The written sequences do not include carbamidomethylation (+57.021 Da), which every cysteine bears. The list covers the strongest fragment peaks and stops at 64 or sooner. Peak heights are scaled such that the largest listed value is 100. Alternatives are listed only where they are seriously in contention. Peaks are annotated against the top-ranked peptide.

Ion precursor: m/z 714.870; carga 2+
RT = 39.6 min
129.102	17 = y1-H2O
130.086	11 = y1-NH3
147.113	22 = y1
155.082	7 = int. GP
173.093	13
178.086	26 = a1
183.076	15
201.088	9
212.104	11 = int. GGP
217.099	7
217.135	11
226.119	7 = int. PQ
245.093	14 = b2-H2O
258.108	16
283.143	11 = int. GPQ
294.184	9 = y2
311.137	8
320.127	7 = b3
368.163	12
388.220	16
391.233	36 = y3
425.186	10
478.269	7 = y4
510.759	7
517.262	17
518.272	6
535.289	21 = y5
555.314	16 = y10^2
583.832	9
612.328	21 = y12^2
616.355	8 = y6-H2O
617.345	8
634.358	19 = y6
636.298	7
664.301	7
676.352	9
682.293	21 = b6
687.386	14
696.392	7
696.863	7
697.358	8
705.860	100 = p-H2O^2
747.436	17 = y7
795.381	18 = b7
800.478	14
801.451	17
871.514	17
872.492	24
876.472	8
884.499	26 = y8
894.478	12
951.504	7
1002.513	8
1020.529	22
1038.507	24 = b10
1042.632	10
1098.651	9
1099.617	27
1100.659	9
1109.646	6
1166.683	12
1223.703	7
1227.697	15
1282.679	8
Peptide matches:
* [Acetyl]-YGGPQHIVGSPFK, probability 0.99
Modified residues: acetylation on the N-terminus | Molecular formula: C67H97N17O18 | Explained intensity: 51% | Source protein: Filamin-C (FLNC, Q14315) | Position in protein: 2577-2589 | Species: Homo sapiens

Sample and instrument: The sample is from Homo sapiens. The proteins had been digested by trypsin. For these spectra the fragmentation method was HCD.